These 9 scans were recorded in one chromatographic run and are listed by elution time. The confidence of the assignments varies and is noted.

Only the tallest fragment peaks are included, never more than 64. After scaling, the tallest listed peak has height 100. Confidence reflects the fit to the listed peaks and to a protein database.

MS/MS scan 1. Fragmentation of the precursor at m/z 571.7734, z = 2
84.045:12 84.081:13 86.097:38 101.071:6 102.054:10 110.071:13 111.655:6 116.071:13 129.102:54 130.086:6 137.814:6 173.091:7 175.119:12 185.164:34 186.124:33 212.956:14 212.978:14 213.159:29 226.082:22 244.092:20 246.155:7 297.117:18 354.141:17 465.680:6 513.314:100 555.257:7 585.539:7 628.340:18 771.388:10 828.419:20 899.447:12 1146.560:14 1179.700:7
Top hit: ENAGE(me)DPGLAR
Assignment confidence: 90%
PTMs: methylation on E5; Mass error: -3.6 ppm; Intensity explained: 52%; Cleavages seen: 7 of 10; Protein match: Dermcidin (DCD, P81605); Residues whose order the peaks leave open: E1-N2, P7-L9
Explained peaks:
| m/z | ion |
|---|---|
| 84.045 | imm. E-H2O |
| 86.097 | imm. L/I |
| 102.054 | a1 |
| 175.119 | y1 |
| 226.082 | b2-H2O |
| 244.092 | b2 |
| 246.155 | y2 |
| 297.117 | b3-H2O |
| 354.141 | b4-H2O |
| 513.314 | y5 |
| 628.340 | y6 |
| 771.388 | y7 |
| 828.419 | y8 |
| 899.447 | y9 |

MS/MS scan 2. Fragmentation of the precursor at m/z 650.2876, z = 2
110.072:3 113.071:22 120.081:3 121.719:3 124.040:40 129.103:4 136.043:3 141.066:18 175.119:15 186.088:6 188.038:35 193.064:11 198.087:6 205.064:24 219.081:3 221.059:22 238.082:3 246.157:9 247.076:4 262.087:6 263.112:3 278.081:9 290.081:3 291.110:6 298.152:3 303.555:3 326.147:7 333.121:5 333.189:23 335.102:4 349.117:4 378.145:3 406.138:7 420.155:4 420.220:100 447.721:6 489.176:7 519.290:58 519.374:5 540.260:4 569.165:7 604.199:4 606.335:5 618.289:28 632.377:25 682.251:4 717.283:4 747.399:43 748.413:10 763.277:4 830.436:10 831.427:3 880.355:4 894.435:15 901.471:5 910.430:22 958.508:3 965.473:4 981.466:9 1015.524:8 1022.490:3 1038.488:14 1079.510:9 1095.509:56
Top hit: GM(diox)GGAM(ox)DLVSSAR
Assignment confidence: 85%
Other contenders: something unlisted, 15%
PTMs: dioxidation on M2 and oxidation on M6; Mass error: +0.9 ppm; Intensity explained: 58%; Cleavages seen: 11 of 12; Protein match: Succinyl-CoA:3-ketoacid-coenzyme A transferase (OXCT1, A0A3Q1LIX4); Residues whose order the peaks leave open: G1-M2
Explained peaks:
| m/z | ion |
|---|---|
| 175.119 | y1 |
| 186.088 | GGA internal |
| 193.064 | a2 |
| 219.081 | AM(ox) internal |
| 221.059 | b2 |
| 246.157 | y2 |
| 278.081 | b3 |
| 333.121 | GGAM(ox) internal |
| 333.189 | y3 |
| 335.102 | b4 |
| 349.117 | M(diox)GGA internal |
| 378.145 | a5 |
| 406.138 | b5 |
| 420.220 | y4 |
| 447.721 | y8²⁺ |
| 489.176 | b6-CH4SO |
| 519.290 | y5 |
| 540.260 | y11²⁺ |
| 604.199 | b7-CH4SO |
| 618.289 | prec-CH4SO²⁺ |
| 632.377 | y6 |
| 717.283 | b8-CH4SO |
| 747.399 | y7 |
| 763.277 | b8-H2O |
| 830.436 | y8-CH4SO |
| 880.355 | b9 |
| 894.435 | y8 |
| 901.471 | y9-CH4SO |
| 965.473 | y9 |
| 1015.524 | y11-CH4SO |
| 1022.490 | y10 |
| 1079.510 | y11 |

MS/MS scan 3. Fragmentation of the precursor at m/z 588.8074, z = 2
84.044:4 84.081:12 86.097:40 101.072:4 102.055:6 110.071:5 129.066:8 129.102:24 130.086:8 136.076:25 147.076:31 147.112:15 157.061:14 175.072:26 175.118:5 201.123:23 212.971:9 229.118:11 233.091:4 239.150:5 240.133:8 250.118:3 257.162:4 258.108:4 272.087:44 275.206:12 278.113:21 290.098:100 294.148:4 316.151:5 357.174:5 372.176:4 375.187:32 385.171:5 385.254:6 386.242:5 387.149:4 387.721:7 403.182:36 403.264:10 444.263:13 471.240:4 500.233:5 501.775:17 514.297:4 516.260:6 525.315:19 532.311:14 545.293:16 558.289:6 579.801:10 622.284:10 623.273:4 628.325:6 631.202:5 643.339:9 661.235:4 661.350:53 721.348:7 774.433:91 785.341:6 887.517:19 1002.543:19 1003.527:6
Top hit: SSDIIEEQKK
Assignment confidence: 99%
PTMs: none; Mass error: -2.7 ppm; Intensity explained: 82%; Cleavages seen: 9 of 9; Protein match: Ribosyldihydronicotinamide dehydrogenase [quinone] (NQO2, Q3SZT2); Residues whose order the peaks leave open: none
Explained peaks:
| m/z | ion |
|---|---|
| 84.044 | imm. E-H2O |
| 84.081 | imm. K-NH3 |
| 86.097 | imm. L/I |
| 101.072 | imm. Q |
| 102.055 | imm. E |
| 129.102 | y1-H2O |
| 130.086 | y1-NH3 |
| 147.076 | a2 |
| 147.112 | y1 |
| 157.061 | b2-H2O |
| 175.072 | b2 |
| 201.123 | DI-CO internal |
| 229.118 | DI internal |
| 257.162 | QK internal |
| 258.108 | EQ internal |
| 272.087 | b3-H2O |
| 275.206 | y2 |
| 290.098 | b3 |
| 316.151 | SDI internal |
| 372.176 | IEE internal |
| 375.187 | a4 |
| 385.171 | b4-H2O |
| 385.254 | y3-H2O |
| 386.242 | y3-NH3 |
| 387.149 | EEQ internal |
| 387.721 | y6²⁺ |
| 403.182 | b4 |
| 403.264 | y3 |
| 444.263 | y7²⁺ |
| 471.240 | DIIE internal |
| 500.233 | IEEQ internal |
| 501.775 | y8²⁺ |
| 514.297 | y4-H2O |
| 516.260 | b5 |
| 532.311 | y4 |
| 545.293 | y9²⁺ |
| 579.801 | prec-H2O²⁺ |
| 643.339 | y5-H2O |
| 661.350 | y5 |
| 774.433 | y6 |
| 887.517 | y7 |
| 1002.543 | y8 |

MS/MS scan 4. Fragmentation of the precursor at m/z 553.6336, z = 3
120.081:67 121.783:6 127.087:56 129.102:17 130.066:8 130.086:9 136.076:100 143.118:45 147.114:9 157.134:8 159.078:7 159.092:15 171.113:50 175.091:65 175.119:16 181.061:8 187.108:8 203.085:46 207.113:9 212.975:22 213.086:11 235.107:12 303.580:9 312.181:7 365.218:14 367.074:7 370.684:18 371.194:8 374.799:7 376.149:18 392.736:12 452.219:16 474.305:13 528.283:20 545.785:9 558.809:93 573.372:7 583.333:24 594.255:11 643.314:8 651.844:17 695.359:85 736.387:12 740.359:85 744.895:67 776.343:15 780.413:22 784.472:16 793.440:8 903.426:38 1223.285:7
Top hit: VAVSADPNVPNVVVTR with a sodium ion in place of a proton (+21.982 Da) (unlocalised)
Assignment confidence: 90%
Explained peaks:
| m/z | ion |
|---|---|
| 143.118 | a2 |
| 171.113 | b2 |
| 175.119 | y1 |
| 392.736 | y7²⁺ |
| 474.305 | y4 |
| 573.372 | y5 |
| 651.844 | y12²⁺ |
| 695.359 | y13²⁺ |
| 736.387 | y14-NH3²⁺ |
| 744.895 | y14²⁺ |
| 780.413 | y15²⁺ |
| 784.472 | y7 |

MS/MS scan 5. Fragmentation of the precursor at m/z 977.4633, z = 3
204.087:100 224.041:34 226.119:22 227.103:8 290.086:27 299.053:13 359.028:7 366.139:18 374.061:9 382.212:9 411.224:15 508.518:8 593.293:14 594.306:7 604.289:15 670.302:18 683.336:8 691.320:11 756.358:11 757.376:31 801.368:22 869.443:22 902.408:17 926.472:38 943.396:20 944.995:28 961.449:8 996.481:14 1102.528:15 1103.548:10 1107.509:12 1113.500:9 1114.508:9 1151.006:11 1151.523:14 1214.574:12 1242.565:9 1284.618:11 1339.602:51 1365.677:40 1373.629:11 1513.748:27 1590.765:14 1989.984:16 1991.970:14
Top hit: RNEDLQLGPLGGDPQPESSTFSPTDSGK selected as M+1
Assignment confidence: 85%
Other contenders: something unlisted, 15%
PTMs: none; Intensity explained: 32%; Cleavages seen: 10 of 27; Protein match: cyclin-dependent kinase (CDK18, A0AAF6DLR2); Residues whose order the peaks leave open: R1-L5, P9-D13, P14-Q15, S18-F21, P23-K28
Explained peaks:
| m/z | ion |
|---|---|
| 604.289 | y6 |
| 670.302 | y13²⁺ |
| 683.336 | b13²⁺ |
| 691.320 | y7 |
| 756.358 | b6 |
| 869.443 | b7 |
| 926.472 | b8 |
| 1113.500 | y11 |
| 1114.508 | y11+i |
| 1151.523 | y23²⁺ |
| 1242.565 | y12 |
| 1339.602 | y13 |
| 1365.677 | b13 |
| 1590.765 | b15 |

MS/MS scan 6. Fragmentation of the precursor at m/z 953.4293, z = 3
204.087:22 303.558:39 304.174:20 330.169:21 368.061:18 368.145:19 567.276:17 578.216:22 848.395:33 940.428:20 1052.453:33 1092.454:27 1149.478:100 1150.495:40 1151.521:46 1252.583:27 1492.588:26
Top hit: RFPGNM(ox)EGFVTLDEVGDEEDSELQK selected as M+1
Assignment confidence: 65%
Other contenders: RFP(ox)GNMEGFVTLDEVGDEEDSELQK selected as M+1, 25%
The site of the modification is ambiguous.
Protein match: Matrin-3 (MATR3, F1MXI4)
Explained peaks under the best match:
| m/z | ion |
|---|---|
| 304.174 | b2 |
| 848.395 | y7 |
| 1052.453 | b9 |
| 1092.454 | y9 |
| 1149.478 | y10 |
| 1151.521 | b10 |
| 1252.583 | b11 |

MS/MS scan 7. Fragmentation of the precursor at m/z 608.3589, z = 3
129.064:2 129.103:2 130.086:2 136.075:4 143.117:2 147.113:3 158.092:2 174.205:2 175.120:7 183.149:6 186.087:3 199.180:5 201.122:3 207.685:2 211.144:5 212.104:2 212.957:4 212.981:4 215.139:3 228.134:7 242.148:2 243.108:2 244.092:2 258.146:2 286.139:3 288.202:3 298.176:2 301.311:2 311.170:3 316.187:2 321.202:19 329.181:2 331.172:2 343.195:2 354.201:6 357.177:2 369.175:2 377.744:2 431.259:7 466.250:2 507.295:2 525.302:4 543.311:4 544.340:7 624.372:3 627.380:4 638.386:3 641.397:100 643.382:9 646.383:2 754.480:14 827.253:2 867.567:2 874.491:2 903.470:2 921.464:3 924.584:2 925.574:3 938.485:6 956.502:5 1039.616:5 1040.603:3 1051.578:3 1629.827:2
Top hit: VQTLTLQDGLIPLE(me)IR
Assignment confidence: 90%
PTMs: methylation on E14; Mass error: -0.8 ppm; Intensity explained: 75%; Cleavages seen: 12 of 15; Protein match: Methanethiol oxidase (SELENBP1, Q2KJ32); Residues whose order the peaks leave open: V1-Q2, L4-T5, L6-Q7
Explained peaks:
| m/z | ion |
|---|---|
| 158.092 | y1-NH3 |
| 175.120 | y1 |
| 183.149 | IP-CO internal |
| 211.144 | IP internal |
| 215.139 | TL internal |
| 228.134 | b2 |
| 242.148 | LQ internal |
| 244.092 | QD internal |
| 286.139 | DGL internal |
| 288.202 | y2 |
| 298.176 | TLT-H2O internal |
| 311.170 | b3-H2O |
| 316.187 | TLT internal |
| 321.202 | y5²⁺ |
| 329.181 | b3 |
| 343.195 | QTL internal |
| 354.201 | PLE(me) internal |
| 357.177 | LQD internal |
| 377.744 | y6²⁺ |
| 431.259 | y3 |
| 525.302 | b5-H2O |
| 543.311 | b5 |
| 544.340 | y4 |
| 624.372 | y5-NH3 |
| 638.386 | b6-H2O |
| 641.397 | y5 |
| 754.480 | y6 |
| 867.567 | y7 |
| 924.584 | y8 |
| 938.485 | b9-H2O |
| 956.502 | b9 |
| 1039.616 | y9 |
| 1051.578 | b10-H2O |

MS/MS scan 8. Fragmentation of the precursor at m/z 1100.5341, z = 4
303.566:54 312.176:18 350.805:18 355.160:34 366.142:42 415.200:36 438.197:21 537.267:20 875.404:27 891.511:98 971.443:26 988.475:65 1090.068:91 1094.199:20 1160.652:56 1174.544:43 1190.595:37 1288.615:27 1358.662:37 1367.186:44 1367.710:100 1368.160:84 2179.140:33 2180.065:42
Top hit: VQADEQFGIWLDSSSPEQTVPYLWSEENPATPIGQAIHR selected as M+3
Assignment confidence: 50%
Other contenders: VQADEQFGIWLDSSSPEQTVPYLWSEEN(deam)PATPIGQAIHR selected as M+2, 10%; something unlisted, 40%
Either deamidation, or the instrument picked a heavier isotope.
Explained peaks under the best match:
| m/z | ion |
|---|---|
| 312.176 | y2 |
| 355.160 | PEQ internal |
| 415.200 | WLD internal |
| 875.404 | b8 |
| 891.511 | y8 |
| 971.443 | b9-NH3 |
| 988.475 | b9 |
| 1090.068 | y19²⁺ |
| 1160.652 | y11 |
| 1174.544 | b10 |
| 1358.662 | y24-NH3²⁺ |
| 1367.186 | y24²⁺ |

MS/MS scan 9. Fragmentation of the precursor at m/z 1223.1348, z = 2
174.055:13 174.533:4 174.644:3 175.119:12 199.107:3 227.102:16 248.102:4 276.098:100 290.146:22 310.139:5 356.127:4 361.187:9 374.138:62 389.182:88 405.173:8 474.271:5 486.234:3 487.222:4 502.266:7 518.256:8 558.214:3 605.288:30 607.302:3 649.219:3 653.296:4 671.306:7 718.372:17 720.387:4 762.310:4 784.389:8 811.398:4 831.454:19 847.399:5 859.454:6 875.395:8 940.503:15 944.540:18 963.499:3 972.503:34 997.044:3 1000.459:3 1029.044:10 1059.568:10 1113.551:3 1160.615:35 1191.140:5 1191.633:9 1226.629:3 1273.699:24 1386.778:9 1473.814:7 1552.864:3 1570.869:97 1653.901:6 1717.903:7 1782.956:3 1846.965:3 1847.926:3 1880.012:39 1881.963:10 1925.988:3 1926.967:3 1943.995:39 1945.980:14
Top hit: GW(diox)ILPEM(ox)PSLITDILLSLDDR
Assignment confidence: 90%
PTMs: dioxidation on W2 and oxidation on M7; Mass error: +1.7 ppm; Intensity explained: 85%; Cleavages seen: 18 of 20; Protein match: Methanethiol oxidase (SELENBP1, Q2KJ32); Residues whose order the peaks leave open: G1-W2, P5-E6
Explained peaks:
| m/z | ion |
|---|---|
| 175.119 | y1 |
| 199.107 | PE-CO internal |
| 227.102 | PE internal |
| 248.102 | a2 |
| 276.098 | b2 |
| 290.146 | y2 |
| 356.127 | PEM(ox)-H2O internal |
| 361.187 | a3 |
| 374.138 | PEM(ox) internal |
| 389.182 | b3 |
| 405.173 | y3 |
| 474.271 | a4 |
| 487.222 | LPEM(ox) internal |
| 502.266 | b4 |
| 518.256 | y4 |
| 605.288 | y5 |
| 671.306 | PEM(ox)PSL internal |
| 718.372 | y6 |
| 811.398 | b7-CH4SO |
| 831.454 | y7 |
| 847.399 | a7 |
| 859.454 | y15²⁺ |
| 875.395 | b7 |
| 940.503 | y17-CH4SO²⁺ |
| 944.540 | y8 |
| 963.499 | y17-H2O²⁺ |
| 972.503 | y17²⁺ |
| 997.044 | y18-CH4SO²⁺ |
| 1029.044 | y18²⁺ |
| 1059.568 | y9 |
| 1160.615 | y10 |
| 1191.140 | prec-CH4SO²⁺ |
| 1191.633 | prec-CH4SO²⁺+i |
| 1273.699 | y11 |
| 1386.778 | y12 |
| 1473.814 | y13 |
| 1552.864 | y14-H2O |
| 1570.869 | y14 |
| 1653.901 | y15-CH4SO |
| 1717.903 | y15 |
| 1782.956 | y16-CH4SO |
| 1925.988 | y17-H2O |
| 1926.967 | y17-NH3 |
| 1943.995 | y17 |

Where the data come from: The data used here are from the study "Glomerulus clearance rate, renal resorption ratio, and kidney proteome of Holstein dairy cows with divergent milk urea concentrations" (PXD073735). Organism of origin: Bos taurus. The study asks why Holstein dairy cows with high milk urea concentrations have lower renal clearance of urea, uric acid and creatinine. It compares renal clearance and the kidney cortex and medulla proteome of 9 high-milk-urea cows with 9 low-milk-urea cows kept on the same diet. Conditions of this sample: strain: German Holstein; material: kidney cortex and medulla; medium: total mixed ration, 15% crude protein. Proteins were cut into peptides with trypsin. Instrument | Q Exactive HF.